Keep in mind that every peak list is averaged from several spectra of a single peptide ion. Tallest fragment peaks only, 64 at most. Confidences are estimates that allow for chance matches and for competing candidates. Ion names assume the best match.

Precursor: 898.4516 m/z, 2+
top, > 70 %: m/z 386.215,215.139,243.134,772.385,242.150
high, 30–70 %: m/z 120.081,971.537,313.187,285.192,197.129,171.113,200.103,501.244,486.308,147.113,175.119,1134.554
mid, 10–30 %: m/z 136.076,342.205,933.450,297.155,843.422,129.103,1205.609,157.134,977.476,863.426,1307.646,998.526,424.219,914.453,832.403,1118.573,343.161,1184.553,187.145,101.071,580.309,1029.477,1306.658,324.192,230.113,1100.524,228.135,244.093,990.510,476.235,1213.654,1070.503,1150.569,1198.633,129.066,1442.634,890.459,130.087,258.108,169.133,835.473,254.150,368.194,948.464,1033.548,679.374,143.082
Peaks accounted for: 215.14 a2; 243.13 b2; 120.08 imm F; 147.11 y1; 342.21 b3; 129.10 y1-H2O; 1205.61 y12; 1307.65 y13 13C; 1118.57 y11; 343.16 int. DNL; 1306.66 y13; 324.19 b3-H2O; 230.11 int. GAT; 990.51 y9; 130.09 y1-NH3
Ranked matches:
1. EIVF[Deamidated]TSGATESDNLAIK (fairly high)
Modified residues: deamidation on F4; Cleavages seen: 7 of 16; Source protein: Cysteine desulfurase IscS (iscS, P0A6B7); Organism: Escherichia coli; Order not shown by the fragments: E1-I2, G7-A8, T9-I16

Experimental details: The sample material stems from Escherichia coli. Frag. method: HCD.